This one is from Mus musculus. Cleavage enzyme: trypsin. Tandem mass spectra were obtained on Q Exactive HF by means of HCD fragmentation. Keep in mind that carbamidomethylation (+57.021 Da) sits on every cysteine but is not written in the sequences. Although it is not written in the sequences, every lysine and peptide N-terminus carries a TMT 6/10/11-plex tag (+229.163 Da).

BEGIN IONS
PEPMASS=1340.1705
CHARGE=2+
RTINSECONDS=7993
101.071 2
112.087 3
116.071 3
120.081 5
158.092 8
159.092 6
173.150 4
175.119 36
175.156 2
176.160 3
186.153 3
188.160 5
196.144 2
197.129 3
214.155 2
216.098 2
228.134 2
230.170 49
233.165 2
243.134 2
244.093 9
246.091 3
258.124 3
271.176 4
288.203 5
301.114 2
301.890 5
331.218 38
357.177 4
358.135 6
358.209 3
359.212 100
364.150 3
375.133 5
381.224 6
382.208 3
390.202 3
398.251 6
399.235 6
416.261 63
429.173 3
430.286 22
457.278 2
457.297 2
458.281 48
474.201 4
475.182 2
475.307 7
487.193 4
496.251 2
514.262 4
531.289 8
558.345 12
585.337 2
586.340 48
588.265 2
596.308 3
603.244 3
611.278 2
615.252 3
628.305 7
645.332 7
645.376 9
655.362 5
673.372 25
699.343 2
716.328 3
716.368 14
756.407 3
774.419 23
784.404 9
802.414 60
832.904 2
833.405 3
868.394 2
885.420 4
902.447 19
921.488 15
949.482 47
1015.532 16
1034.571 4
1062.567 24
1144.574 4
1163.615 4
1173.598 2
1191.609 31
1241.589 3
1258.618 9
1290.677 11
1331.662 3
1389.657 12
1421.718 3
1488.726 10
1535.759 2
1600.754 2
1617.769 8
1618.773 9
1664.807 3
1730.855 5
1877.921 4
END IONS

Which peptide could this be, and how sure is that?
1) EVQSEFIEVMNEIWANDQIR: 0.99

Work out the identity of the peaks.
359.21 (b1), 416.26 (y3), 802.41 (b5), 230.17 (intact tag), 458.28 (b2), 586.34 (b3), 949.48 (b6), 331.22 (a1), 175.12 (y1), 1191.61 (b8), 673.37 (b4), 1062.57 (b7), 774.42 (a5), 430.29 (a2), 902.45 (y7), 1015.53 (y8), 921.49 (a6), 716.37 (y6), 558.35 (a3), 1389.66 (y11), 1290.68 (b9), 1488.73 (y12), 784.40 (b5-H2O), 1618.77 (y13 isotope), 1258.62 (y10), 244.09 (int(NE)), 645.38 (a4), 158.09 (y1-NH3), 531.29 (y4), 1617.77 (y13), 628.31 (y5-NH3), 645.33 (y5), 399.24 (y3-NH3), 398.25 (y3-H2O), 358.14 (int(NDQ)), 159.09 (imm W), 375.13 (int(MNE)), 1730.86 (y14), 120.08 (imm F), 655.36 (b4-H2O), 288.20 (y2), 357.18 (int(NEI)), 885.42 (y7-NH3), 1144.57 (y9), 474.20 (int(EVMN)), 1034.57 (a7), 514.26 (y4-NH3), 1163.62 (a8), 487.19 (int(WAND)), 1877.92 (y15), 271.18 (y2-NH3), 429.17 (int(ANDQ)), 390.20 (int(EFI)), 1331.66 (parent-NH3++), 112.09 (imm R-NH3), 1664.81 (b12), 364.15 (int(SEF)), 1241.59 (y10-NH3), 1421.72 (b10), 246.09 (int(MN)), 258.12 (int(WA)), 1173.60 (b8-H2O), 101.07 (imm Q), 228.13 (int(VQ)), 216.10 (int(QS)), 243.13 (int(IE)), 699.34 (y6-NH3), 301.11 (int(AND)), 1535.76 (b11), 1600.75 (y13-NH3)

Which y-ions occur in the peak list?
y1, y2, y3, y4, y5, y6, y7, y8, y9, y10, y11, y12, y13, y14 and y15.

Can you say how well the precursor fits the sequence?
Error in ppm: +1.9 (calculated m/z 1340.1679).

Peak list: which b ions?
b1, b2, b3, b4, b5, b6, b7, b8, b9, b10, b11 and b12.